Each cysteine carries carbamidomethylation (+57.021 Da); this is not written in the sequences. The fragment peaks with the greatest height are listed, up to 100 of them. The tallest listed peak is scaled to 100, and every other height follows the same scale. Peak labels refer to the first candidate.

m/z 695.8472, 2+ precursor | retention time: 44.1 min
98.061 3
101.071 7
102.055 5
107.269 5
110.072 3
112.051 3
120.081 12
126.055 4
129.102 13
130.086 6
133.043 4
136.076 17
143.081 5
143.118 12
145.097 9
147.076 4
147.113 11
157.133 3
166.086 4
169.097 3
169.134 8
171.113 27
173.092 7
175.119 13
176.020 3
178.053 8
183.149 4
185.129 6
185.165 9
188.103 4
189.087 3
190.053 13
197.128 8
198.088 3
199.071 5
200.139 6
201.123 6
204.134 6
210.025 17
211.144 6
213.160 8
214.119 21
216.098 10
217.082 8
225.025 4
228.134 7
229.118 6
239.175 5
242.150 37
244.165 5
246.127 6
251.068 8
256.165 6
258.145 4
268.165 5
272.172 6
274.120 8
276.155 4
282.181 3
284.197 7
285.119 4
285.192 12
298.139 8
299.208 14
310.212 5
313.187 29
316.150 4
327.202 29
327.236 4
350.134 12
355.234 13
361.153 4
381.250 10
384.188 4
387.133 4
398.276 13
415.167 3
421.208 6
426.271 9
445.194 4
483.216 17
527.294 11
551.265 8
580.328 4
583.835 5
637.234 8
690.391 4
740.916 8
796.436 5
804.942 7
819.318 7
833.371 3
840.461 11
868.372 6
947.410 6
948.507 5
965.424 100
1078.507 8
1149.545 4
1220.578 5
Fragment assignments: 147.113: y(1)+, 551.265: y(5)+, 868.372: y(8)+, 965.424: y(9)+, 483.216: y(9)++, 1078.507: y(10)+, 1149.545: y(11)+, 1220.578: y(12)+, 171.113: b(2)+, 242.150: b(3)+, 313.187: b(4)+, 426.271: b(5)+, 129.102: y(1)-H2O+, 130.086: y(1)-NH3+, 947.410: y(9)-H2O+, 143.118: a(2)+, 285.192: a(4)+, 398.276: a(5)+, 214.119: internal AAA, 256.165: internal AAL, 268.165: internal LPG, 282.181: internal ALP, 327.202: internal AAAL, 415.167: internal PGME, 102.055: E immonium
Rank 1: VAAALPGMESTTDK
Confidence: 99%
Other contenders: nothing close
Elemental formula: C58H99N15O22S
Monoisotopic mass: 1389.6810 Da
Error: -0.8 ppm
Backbone bonds with an ion: 7 of 13
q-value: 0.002
Organism: Porites lobata
Neutral mass: 1389.680 Da
Order not shown by the fragments: V1-A2, G7-E9, S10-D13

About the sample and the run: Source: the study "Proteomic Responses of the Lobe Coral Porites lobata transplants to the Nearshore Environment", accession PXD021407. Species sampled: Porites lobata. Recorded for this sample: material: coral fragment; extract: host S9 post-mitochondrial protein fraction, tryptic digest. Protease for the digest: trypsin. For these measurements the instrument was Q Exactive and fragmentation was done by HCD.